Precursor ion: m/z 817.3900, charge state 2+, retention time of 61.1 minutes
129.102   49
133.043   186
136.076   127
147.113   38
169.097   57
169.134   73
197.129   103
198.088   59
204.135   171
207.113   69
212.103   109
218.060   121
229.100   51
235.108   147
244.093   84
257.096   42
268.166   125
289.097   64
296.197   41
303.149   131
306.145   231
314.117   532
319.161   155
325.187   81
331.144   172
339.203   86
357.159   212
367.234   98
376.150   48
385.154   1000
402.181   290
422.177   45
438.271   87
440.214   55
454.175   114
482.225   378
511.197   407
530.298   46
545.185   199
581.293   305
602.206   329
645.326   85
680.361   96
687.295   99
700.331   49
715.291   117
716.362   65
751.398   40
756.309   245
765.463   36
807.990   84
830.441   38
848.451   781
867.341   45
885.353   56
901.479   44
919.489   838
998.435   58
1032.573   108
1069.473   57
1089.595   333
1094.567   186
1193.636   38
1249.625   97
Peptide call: C[Pyro-carbamidomethyl]IGAC[Carbamidomethyl]GIAPAVVYDGK [0.75]
Precursor neutral mass: 1632.765 Da
Labelled peaks:
y1: 147.11
y2: 204.14
y3: 319.16
y4: 482.23
y5: 581.29
y6: 680.36
y7: 751.40
y8: 848.45
y9: 919.49
y10: 1032.57
y11: 1089.60
y12: 1249.63
b2: 257.10
b3: 314.12
b4: 385.15
b5: 545.19
b6: 602.21
b7: 715.29
y1-H2O: 129.10
y8-H2O: 830.44
y9-H2O: 901.48
a2: 229.10
a4: 357.16
a7: 687.30
int. AP: 169.10
int. C[Carbamidomethyl]G: 218.06
int. PAV: 268.17
int. GAC[Carbamidomethyl]: 289.10
int. C[Carbamidomethyl]GI: 331.14
int. GIAP: 339.20
int. PAVV: 367.23
int. IGAC[Carbamidomethyl]: 402.18
int. PAVVY: 530.30
int. PAVVYD: 645.33
imm(C(cam)): 133.04
imm(Y): 136.08

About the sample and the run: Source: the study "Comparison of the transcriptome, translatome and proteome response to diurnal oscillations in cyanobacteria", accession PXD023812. Sample species: Synechocystis sp. PCC 6803 substr. GT-I. Sample details: strain: PCC 6803 substrain GT-I; material: cells; medium: BG-11; setting: turbidostat photobioreactor, artificial day-night light regime, 7% CO2. The sample was digested using trypsin. MS/MS on Q Exactive HF, fragmentation by HCD.